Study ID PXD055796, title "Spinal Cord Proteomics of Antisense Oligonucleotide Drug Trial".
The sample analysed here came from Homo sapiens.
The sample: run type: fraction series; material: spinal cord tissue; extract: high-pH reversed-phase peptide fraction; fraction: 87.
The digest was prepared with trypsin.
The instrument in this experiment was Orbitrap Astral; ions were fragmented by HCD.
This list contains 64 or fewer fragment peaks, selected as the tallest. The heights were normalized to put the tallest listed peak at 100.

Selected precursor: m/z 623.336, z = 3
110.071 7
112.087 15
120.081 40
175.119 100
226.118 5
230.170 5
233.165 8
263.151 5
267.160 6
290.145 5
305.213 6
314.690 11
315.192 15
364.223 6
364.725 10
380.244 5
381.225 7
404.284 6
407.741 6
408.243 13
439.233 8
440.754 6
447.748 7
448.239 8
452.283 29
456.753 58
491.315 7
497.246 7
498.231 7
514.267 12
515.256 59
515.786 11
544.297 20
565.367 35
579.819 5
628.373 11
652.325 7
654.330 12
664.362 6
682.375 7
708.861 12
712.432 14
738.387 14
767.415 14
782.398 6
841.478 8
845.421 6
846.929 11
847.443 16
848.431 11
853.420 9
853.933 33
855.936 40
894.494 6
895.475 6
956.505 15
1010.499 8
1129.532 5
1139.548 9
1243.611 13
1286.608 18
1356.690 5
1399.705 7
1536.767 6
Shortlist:
1. [+304.2071]-FIFEDQIRPQDR - secure
PTMs: a TMTpro tag on the N-terminus
Formula: C78[13C]7H131N21[15N]2O24
Theoretical neutral mass: 1866.9913 Da
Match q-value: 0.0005
From protein: Band 3 anion transport protein (SLC4A1, P02730)
Species: Homo sapiens
Order taken from the database: Q6-R8, P9-Q10
Fragment ions:
110.071 7 ?
112.087 15 imm. R-NH3
120.081 40 imm. F
175.119 100 y1
226.118 5 internal PQ
230.170 5 ?
233.165 8 ?
263.151 5 ?
267.160 6 ?
290.145 5 y2
305.213 6 intact tag
314.690 11 ?
315.192 15 ?
364.223 6 ?
364.725 10 ?
380.244 5 ?
381.225 7 ?
404.284 6 ?
407.741 6 ?
408.243 13 ?
439.233 8 ?
440.754 6 ?
447.748 7 y7-H2O++
448.239 8 y7-NH3++
452.283 29 b1
456.753 58 y7++
491.315 7 ?
497.246 7 y4-H2O
498.231 7 y4-NH3
514.267 12 y8++
515.256 59 y4
515.786 11 ?
544.297 20 ?
565.367 35 b2
579.819 5 ?
628.373 11 ?
652.325 7 y10++
654.330 12 y5-NH3
664.362 6 ?
682.375 7 ?
708.861 12 y11++
712.432 14 b3
738.387 14 ?
767.415 14 y6-NH3
782.398 6 ?
841.478 8 b4
845.421 6 ?
846.929 11 ?
847.443 16 b11++
848.431 11 ?
853.420 9 ?
853.933 33 ?
855.936 40 ?
894.494 6 y7-H2O
895.475 6 y7-NH3
956.505 15 b5
1010.499 8 y8-NH3
1129.532 5 ?
1139.548 9 y9-NH3
1243.611 13 ?
1286.608 18 y10-NH3
1356.690 5 ?
1399.705 7 y11-NH3
1536.767 6 ?